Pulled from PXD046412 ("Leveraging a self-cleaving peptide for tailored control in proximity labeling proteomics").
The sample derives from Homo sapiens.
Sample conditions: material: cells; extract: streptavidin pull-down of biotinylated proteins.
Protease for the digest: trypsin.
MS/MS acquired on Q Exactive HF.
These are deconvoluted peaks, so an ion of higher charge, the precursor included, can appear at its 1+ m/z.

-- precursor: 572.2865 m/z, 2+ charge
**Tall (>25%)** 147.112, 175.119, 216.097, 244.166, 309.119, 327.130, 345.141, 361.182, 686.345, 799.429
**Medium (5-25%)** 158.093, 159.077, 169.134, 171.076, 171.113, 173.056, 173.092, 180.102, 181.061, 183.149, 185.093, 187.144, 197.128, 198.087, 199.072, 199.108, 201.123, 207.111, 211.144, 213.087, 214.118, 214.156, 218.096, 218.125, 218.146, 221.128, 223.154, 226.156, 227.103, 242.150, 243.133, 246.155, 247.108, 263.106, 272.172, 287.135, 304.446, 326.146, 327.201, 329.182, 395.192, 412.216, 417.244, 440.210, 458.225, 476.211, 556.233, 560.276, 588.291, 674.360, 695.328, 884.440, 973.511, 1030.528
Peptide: ESQLLPDGER 99%
Chemical formula: C47H78N14O19 | Calculated monoisotopic mass: 1142.5568 Da | Mass error: +1.5 ppm | Organism: Homo sapiens | Observed mass: 1142.558 Da | Order not fixed by the main ion series: E1-Q3, G8-E9
Peaks accounted for:
158.093: y1-NH3
173.056: DG internal
175.119: y1
183.149: LP-CO internal
185.093: PD-CO internal
198.087: SQ-H2O internal
199.072: b2-H2O
211.144: LP internal
213.087: PD internal
214.156: QL-CO internal
216.097: SQ internal
242.150: QL internal
287.135: y5^2
327.130: b3-H2O
329.182: SQL internal
345.141: b3
361.182: y3
440.210: b4-H2O
458.225: b4
476.211: y4
556.233: y5-NH3
686.345: y6
799.429: y7